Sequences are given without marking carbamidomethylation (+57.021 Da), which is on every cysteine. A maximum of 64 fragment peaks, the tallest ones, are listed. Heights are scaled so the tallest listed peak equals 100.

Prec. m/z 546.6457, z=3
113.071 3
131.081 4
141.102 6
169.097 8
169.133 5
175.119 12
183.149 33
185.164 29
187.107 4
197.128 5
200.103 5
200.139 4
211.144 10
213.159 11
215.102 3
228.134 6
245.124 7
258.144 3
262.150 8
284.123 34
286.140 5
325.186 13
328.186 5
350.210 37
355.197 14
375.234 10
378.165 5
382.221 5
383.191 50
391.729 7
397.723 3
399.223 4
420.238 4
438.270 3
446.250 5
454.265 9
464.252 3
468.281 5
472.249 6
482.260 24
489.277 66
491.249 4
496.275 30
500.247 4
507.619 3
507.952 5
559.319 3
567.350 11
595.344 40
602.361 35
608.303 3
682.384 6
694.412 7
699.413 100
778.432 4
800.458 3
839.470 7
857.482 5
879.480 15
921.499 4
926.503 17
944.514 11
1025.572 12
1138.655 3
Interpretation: VPADVIVSGTPINISR
Certainty: firm, 99%
Modified residues: none | Elemental formula: C72H124N20O23 | Calculated monoisotopic mass: 1636.9148 Da | Error: +0.3 ppm | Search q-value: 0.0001 | Taxon: Coprothermobacter proteolyticus
Peak assignments:
m/z 175.119: y1
m/z 262.150: y2
m/z 375.234: y3
m/z 489.277: y4
m/z 602.361: y5
m/z 699.413: y6
m/z 350.210: y6++
m/z 800.458: y7
m/z 857.482: y8
m/z 944.514: y9
m/z 197.128: b2
m/z 383.191: b4
m/z 482.260: b5
m/z 595.344: b6
m/z 694.412: b7
m/z 245.124: y2-NH3
m/z 472.249: y4-NH3
m/z 682.384: y6-NH3
m/z 391.729: y7-H2O++
m/z 839.470: y8-H2O
m/z 420.238: y8-H2O++
m/z 926.503: y9-H2O
m/z 1025.572: y10-H2O
m/z 1138.655: y11-H2O
m/z 464.252: b5-H2O
m/z 921.499: b10-H2O
m/z 169.133: a2
m/z 355.197: a4
m/z 454.265: a5
m/z 567.350: a6
m/z 141.102: internal PA-CO
m/z 169.097: internal PA
m/z 183.149: internal PI-CO
m/z 185.164: internal VI-CO
m/z 187.107: internal VS
m/z 200.139: internal IN-CO
m/z 211.144: internal PI
m/z 213.159: internal VI
m/z 215.102: internal DV
m/z 228.134: internal IN
m/z 284.123: internal PAD
m/z 286.140: internal ADV
m/z 325.186: internal PIN
m/z 328.186: internal DVI
m/z 399.223: internal ADVI
m/z 438.270: internal PINI
m/z 496.275: internal PADVI

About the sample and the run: Protease: trypsin. Measured on Q Exactive (HCD).